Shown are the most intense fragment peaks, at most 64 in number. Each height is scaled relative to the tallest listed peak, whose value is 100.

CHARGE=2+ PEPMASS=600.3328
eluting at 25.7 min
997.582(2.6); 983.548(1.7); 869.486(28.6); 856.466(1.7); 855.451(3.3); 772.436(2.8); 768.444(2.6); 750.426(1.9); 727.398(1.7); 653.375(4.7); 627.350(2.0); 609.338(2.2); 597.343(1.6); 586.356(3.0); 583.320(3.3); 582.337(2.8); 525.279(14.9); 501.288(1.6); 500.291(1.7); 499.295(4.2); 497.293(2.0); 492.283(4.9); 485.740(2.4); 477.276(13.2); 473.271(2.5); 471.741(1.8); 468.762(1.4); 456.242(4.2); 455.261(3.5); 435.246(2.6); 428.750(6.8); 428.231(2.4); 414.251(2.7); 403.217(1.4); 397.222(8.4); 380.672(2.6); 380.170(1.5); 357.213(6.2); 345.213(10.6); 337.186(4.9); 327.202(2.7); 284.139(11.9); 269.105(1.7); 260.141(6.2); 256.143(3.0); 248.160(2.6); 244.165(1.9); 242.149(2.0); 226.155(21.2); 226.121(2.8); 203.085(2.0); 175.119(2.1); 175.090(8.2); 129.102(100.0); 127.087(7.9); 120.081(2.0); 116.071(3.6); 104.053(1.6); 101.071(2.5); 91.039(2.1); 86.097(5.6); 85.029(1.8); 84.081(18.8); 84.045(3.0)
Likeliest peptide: AMKPWIQPKT (0.99)
Modifications: none
Molecular formula: C56H90N14O13S
Intensity explained: 37%
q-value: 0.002
Source protein: Alpha-S2-casein (CSN1S2, P02663)
Protein's organism: Bos taurus
Measured neutral mass: 1198.651 Da
Peak assignments: 84.05 immonium Q-NH3; 84.08 immonium K-NH3; 86.10 immonium L/I; 101.07 immonium Q; 104.05 immonium M; 175.09 a2; 203.09 b2; 248.16 y2; 327.20 y3-H2O; 345.21 y3; 397.22 int(PWI); 428.23 b4; 435.25 y7²⁺; 455.26 y4-H2O; 456.24 y4-NH3; 473.27 y4; 499.30 y8²⁺; 525.28 int(PWIQ); 586.36 y5; 727.40 b6; 750.43 int(PWIQPK); 772.44 y6; 855.45 b7; 869.49 y7; 997.58 y8

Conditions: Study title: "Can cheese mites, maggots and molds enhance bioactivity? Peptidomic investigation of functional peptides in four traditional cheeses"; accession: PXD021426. Species in the dataset: Bos taurus and Ovis aries. Recorded for this sample: material: cheese; extract: water extract, Folch upper phase, C18 SPE peptides. Protease used: trypsin. Mass spectrometer used: Q Exactive.